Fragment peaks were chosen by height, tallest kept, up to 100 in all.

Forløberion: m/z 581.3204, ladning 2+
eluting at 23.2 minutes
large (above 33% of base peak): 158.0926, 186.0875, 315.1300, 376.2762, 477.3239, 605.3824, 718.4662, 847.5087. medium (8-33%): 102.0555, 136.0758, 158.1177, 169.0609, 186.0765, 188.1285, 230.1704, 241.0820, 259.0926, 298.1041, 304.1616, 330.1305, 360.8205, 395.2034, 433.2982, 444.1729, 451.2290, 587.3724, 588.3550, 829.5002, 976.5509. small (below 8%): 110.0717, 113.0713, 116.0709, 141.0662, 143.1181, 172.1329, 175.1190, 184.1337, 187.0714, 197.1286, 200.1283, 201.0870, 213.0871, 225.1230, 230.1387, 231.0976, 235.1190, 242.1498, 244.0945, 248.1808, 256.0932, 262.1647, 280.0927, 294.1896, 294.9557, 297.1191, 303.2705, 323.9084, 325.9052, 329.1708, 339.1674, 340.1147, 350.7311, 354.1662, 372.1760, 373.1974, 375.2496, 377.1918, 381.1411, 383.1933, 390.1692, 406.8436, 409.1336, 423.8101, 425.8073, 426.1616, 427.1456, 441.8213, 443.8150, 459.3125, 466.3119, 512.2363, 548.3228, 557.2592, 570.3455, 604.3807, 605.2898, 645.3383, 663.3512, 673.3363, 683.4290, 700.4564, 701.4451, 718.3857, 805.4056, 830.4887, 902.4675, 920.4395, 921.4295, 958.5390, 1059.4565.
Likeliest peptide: NAEELQTK(+229.16) (confidence 99%)
Modifications: a TMT 6/10/11-plex tag on K8 | Error: +1.9 ppm | Explained intensity: 67% | Bond coverage: 6 of 7 | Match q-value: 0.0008 | Precursor neutral mass: 1160.626 Da | Residues whose order the peaks leave open: N1-A2
Identified fragments:
mz,ion
376.2762,y_1
477.3239,y_2
605.3824,y_3
718.4662,y_4
847.5087,y_5
976.5509,y_6
186.0875,b_2
315.1300,b_3
444.1729,b_4
557.2592,b_5
459.3125,y_2-H2O
587.3724,y_3-H2O
588.3550,y_3-NH3
700.4564,y_4-H2O
701.4451,y_4-NH3
350.7311,y_4-H2O++
829.5002,y_5-H2O
830.4887,y_5-NH3
958.5390,y_6-H2O
169.0609,b_2-NH3
297.1191,b_3-H2O
298.1041,b_3-NH3
426.1616,b_4-H2O
427.1456,b_4-NH3
158.0926,a_2
201.0870,internal AE
231.0976,internal EE-CO
241.0820,internal EE-H2O
242.1498,internal LQ
259.0926,internal EE
330.1305,internal AEE
354.1662,internal EEL-H2O
372.1760,internal EEL
102.0555,immonium E
230.1704,tag ion

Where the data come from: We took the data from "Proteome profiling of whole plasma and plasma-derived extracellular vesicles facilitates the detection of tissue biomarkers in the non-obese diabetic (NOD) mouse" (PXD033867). Source organism: Mus musculus. Plasma depleted of albumin, transferrin and IgG, TMT 10-plex labelled, peptides fractionated by HiRIEF (IPG 3-10), then LC-MS/MS on Q Exactive HF. Sample conditions: strain: NOD; fraction: HiRIEF fraction 02. enzyme=trypsin. These are HCD spectra acquired on Q Exactive HF.